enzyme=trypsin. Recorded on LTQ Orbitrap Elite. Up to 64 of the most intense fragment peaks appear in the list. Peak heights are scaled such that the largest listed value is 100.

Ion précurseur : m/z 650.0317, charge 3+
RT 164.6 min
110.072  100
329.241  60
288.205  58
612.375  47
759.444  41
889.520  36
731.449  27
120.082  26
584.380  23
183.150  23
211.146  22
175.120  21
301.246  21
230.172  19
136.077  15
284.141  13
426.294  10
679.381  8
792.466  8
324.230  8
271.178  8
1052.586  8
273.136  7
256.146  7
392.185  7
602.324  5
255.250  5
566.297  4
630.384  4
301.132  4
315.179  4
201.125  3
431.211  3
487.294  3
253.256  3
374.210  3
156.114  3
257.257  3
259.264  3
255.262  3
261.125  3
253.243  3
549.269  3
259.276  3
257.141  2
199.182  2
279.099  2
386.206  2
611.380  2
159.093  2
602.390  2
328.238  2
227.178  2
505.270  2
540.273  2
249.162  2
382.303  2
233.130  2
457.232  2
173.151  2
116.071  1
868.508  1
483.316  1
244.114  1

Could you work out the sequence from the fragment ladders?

Precursor: m/z 650.0317; charge: 3+; neutral mass: 1947.073 Da.

Series: y; read from: C-terminus; start: water plus a proton (19.018):
y1 175.120: +156.102 = R
y2 288.205: +113.085 = L/I
y4 566.297: +278.092 = a gap that could be D + Y, or F + M, or M + M(+15.99)
y5 679.381: +113.084 = L/I
y6 792.466: +113.085 = L/I
y7 889.520: +97.054 = P
y8 1052.586: +163.066 = Y
Gap between the last y ion and the whole peptide (MH+): 895.49 = an unread stretch

b series, reading in from the N-terminus, initial value a proton (1.007):
b1 329.241: +328.234 = V with the terminal +229.16
b2 426.294: +97.053 = P
b3 612.375: +186.081 = W
b4 759.444: +147.069 = F

Given the precursor mass, the b ion at 759.444 and the y ion at 1052.586 break bonds that are 137.06 apart: H

Combined: (+229.16)-VPWFHYPLL{278.092}LR. These steps give only the mass of each gap. Any L could be I.

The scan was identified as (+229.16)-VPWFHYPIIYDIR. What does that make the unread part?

278.092 Da is YD, whose residues add up to 278.090.
Peptide mass: 1947.061 Da (calculated).

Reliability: near certain
Fragment matches:
110.072	imm H
329.241	b1
288.205	y2
612.375	b3
759.444	b4
889.520	y7
731.449	a4
120.082	imm F
584.380	a3
183.150	internal PI-CO
211.146	internal PI
175.120	y1
301.246	a1
230.172	whole tag
136.077	imm Y
284.141	internal PW
426.294	b2
679.381	y5
792.466	y6
324.230	internal PII
271.178	y2-NH3
1052.586	y8
273.136	internal HY-CO
256.146	internal PW-CO
392.185	internal IYD
602.324	internal PIIYD
566.297	y4
301.132	internal HY
431.211	internal PWF
487.294	internal YPII
374.210	internal YPI
261.125	internal YP
549.269	y4-NH3
199.182	internal II-CO
279.099	internal YD
386.206	y3-NH3
159.093	imm W
227.178	internal II
505.270	internal IIYD
233.130	internal YP-CO